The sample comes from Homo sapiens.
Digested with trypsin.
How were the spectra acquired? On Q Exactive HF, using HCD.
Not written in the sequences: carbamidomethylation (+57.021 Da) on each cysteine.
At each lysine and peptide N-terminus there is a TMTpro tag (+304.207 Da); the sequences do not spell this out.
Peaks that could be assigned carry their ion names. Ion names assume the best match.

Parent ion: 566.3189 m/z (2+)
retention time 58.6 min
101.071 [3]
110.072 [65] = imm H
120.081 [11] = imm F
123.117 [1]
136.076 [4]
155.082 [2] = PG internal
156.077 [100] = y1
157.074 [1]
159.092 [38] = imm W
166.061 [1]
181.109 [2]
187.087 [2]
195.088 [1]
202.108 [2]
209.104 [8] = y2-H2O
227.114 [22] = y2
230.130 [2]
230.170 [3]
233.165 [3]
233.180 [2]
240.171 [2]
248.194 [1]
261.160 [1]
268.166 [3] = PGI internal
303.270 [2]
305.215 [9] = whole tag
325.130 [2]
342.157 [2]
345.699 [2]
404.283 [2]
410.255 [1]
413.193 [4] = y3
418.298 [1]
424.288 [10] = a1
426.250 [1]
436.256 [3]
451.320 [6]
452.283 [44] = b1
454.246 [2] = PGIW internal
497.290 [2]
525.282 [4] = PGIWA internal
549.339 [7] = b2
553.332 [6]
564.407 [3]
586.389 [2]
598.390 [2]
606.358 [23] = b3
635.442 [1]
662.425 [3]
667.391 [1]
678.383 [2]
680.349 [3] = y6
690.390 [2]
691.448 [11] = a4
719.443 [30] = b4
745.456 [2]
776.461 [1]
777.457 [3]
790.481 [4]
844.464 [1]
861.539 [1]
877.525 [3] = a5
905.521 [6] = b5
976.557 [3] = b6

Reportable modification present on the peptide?
No, none to report.

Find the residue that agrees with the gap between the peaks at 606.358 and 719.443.
A gap of 113.085 fits leucine or isoleucine (L/I), residue mass 113.084.

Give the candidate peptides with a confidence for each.
FPGIWAH (98%)

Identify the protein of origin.
Acetoacetyl-CoA synthetase (AACS, Q86V21), residues 515 to 521.